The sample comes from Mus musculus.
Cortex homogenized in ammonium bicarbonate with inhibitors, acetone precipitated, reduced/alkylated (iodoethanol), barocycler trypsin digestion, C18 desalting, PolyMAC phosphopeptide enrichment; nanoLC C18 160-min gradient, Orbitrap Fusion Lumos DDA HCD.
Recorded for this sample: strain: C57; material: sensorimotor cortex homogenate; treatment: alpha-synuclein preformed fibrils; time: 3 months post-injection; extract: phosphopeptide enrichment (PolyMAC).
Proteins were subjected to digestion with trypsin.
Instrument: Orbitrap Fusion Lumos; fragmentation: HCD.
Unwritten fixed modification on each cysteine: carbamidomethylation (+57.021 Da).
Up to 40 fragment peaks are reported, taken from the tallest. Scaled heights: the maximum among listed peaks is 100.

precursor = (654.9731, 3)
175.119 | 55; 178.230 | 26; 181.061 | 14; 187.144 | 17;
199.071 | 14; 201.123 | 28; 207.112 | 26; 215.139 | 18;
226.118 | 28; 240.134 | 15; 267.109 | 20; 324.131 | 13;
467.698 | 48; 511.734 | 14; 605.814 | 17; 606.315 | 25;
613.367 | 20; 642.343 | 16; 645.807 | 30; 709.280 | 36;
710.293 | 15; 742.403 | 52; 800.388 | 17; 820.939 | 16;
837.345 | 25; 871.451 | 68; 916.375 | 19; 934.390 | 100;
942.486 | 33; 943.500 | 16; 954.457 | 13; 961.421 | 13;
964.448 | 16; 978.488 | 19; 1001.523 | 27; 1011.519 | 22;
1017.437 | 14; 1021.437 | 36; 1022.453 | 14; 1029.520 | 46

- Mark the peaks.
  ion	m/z
y(1) +R	175.12
y(5)	709.28
y(6) +Q	837.35
y(7) +P	934.39
y(7) 2+	467.70
y(8) +S	1021.44
b(5)	613.37
b(6) +E	742.40
b(7) +E	871.45
b(8) +A	942.49
b(9) +S	1029.52
y(7)-H2O	916.38
b(9)-H2O	1011.52
a(9)	1001.52
internal LT-CO	187.14
internal LT	215.14
internal PQ	226.12

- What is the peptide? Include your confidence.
  RILTEEEASPQCQMDR (99%)

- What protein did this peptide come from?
  NCK-interacting protein with SH3 domain (Nckipsd, Q9ESJ4), residues 681 to 696.

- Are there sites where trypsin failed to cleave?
  n = 1; after R1.